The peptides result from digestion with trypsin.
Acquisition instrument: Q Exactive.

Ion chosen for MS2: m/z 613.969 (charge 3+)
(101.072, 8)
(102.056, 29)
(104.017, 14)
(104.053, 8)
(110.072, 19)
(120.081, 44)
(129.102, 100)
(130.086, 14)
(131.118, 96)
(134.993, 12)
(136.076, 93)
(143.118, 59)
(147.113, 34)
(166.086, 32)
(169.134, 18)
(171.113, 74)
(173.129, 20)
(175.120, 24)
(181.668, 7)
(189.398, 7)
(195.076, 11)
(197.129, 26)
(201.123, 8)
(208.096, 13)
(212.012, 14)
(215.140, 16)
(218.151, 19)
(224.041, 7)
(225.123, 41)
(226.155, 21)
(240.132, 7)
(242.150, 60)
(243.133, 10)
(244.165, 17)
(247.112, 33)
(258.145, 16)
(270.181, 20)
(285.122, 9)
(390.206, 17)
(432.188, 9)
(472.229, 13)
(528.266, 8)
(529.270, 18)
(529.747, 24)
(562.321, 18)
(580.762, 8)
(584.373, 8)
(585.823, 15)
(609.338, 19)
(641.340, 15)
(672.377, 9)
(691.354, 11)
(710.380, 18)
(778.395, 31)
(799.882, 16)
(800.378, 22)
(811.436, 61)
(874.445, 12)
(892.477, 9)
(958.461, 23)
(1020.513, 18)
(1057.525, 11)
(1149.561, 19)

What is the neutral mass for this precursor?
1838.885 Da, the result of (m/z minus 1.00728) times 3.

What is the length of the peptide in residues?
Residue count: 17.

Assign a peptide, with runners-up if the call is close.
1. LQSGTGFEELSESEKAK, 0.99

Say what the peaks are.
101.072: imm. Q; 102.056: imm. E; 120.081: imm. F; 129.102: y1-H2O; 130.086: y1-NH3; 147.113: y1; 201.123: y2-NH3; 218.151: y2; 225.123: b2-NH3; 242.150: b2; 562.321: y5; 778.395: y7; 799.882: y15(2+); 800.378: y15(2+) isotope; 874.445: y8-NH3; 1020.513: y9

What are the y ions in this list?
y1, y2, y5, y7, y9 and y15.

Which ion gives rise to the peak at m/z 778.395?
Ion: y7. m/z: 778.395. Corresponds to the last 7 residues (SESEKAK), charge 1+.

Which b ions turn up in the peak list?
b2.

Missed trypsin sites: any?
1 (after K15).